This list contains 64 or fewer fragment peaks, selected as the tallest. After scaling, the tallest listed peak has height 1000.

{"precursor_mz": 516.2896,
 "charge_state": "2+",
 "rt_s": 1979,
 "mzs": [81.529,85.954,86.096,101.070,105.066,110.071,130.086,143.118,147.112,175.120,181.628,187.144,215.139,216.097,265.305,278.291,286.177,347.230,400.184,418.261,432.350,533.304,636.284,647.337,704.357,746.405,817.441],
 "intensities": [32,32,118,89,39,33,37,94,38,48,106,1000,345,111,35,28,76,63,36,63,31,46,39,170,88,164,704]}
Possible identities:
1) TLAVNDATVK (confidence 99%)
Mods: none | Theoretical neutral mass: 1030.5659 Da | Mass error: -1.2 ppm | Peptide ends: one end was not made by the enzyme
Peak identities:
m/z 86.096: L/I immonium
m/z 130.086: y1-17
m/z 147.112: y1
m/z 187.144: a2
m/z 215.139: b2
m/z 286.177: b3
m/z 347.230: y3
m/z 400.184: internal AVND
m/z 418.261: y4
m/z 647.337: y6
m/z 746.405: y7
m/z 817.441: y8

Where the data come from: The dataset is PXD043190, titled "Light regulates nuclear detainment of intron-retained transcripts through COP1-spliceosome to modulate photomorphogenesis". The sample was prepared from Arabidopsis thaliana. Conditions of this sample: genotype: DCS3 overexpression (HA tag); treatment: immunoprecipitation bait DCS3 (HA tag). Peptides were generated by digestion with trypsin. Instrument: Orbitrap Fusion (fragmentation by HCD).